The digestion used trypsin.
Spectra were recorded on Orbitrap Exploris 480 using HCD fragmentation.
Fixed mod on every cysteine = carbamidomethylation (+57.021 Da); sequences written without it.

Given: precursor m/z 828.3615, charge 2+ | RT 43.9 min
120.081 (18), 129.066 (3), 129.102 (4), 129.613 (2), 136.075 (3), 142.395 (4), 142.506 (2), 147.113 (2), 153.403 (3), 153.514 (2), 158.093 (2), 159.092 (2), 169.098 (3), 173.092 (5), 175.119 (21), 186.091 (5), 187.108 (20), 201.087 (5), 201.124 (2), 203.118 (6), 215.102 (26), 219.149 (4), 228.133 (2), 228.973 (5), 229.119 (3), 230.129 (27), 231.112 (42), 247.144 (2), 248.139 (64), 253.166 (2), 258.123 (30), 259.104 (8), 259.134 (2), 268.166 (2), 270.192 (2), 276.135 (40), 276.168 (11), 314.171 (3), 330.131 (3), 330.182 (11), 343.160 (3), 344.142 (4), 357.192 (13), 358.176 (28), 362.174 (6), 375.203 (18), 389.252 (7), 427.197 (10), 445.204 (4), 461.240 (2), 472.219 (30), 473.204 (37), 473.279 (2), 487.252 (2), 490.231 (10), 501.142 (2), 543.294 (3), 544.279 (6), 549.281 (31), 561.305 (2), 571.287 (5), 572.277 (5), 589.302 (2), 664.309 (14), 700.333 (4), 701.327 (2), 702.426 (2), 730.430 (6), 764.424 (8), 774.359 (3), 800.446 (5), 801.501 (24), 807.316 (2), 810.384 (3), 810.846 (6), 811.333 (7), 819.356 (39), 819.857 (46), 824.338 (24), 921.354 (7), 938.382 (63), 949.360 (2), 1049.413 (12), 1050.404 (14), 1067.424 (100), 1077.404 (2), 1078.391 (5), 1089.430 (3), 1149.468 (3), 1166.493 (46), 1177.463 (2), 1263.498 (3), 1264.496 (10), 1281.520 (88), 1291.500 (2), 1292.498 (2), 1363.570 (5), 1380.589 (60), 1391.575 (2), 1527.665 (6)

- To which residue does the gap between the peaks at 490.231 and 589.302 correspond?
  Spacing 99.071 -> valine (V), residue mass 99.068.

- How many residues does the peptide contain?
  13 amino acid residues.

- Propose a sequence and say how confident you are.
  QFVDVENCDCLTR 0.99

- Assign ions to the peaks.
  y8: 1067.424
y10: 1281.520
a2: 248.139
y7: 938.382
y11: 1380.589
y9: 1166.493
p-H2O²⁺+i: 819.857
b2: 276.135
p-H2O²⁺: 819.356
b4-NH3: 473.204
y4: 549.281
b2-H2O: 258.123
b4-H2O: 472.219
b3-NH3: 358.176
int(VD): 215.102
y6: 824.338
y1: 175.119
int(VD-CO): 187.108
b3: 375.203
imm. F: 120.081
y8-NH3: 1050.404
y5: 664.309
b3-H2O: 357.192
y8-H2O: 1049.413
y2: 276.168
b4: 490.231
y10-NH3: 1264.496
b2-NH3: 259.104
y3: 389.252
y7-NH3: 921.354
y12: 1527.665
int(FVD): 362.174
b5-NH3: 572.277
b5-H2O: 571.287
y11-NH3: 1363.570
int(FV-CO): 219.149
b6-H2O: 700.333
b9-H2O: 1089.430
int(VEN): 343.160
y9-NH3: 1149.468
int(VDV): 314.171
int(VE): 229.119
a5: 561.305
int(FV): 247.144
y1-NH3: 158.093
int(FVDV): 461.240
b5: 589.302
int(VE-CO): 201.124
y6-NH3: 807.316

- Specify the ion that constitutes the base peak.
  m/z 1067.424 corresponds to y8, i.e. the last 8 residues (ENCDCLTR), charge 1+.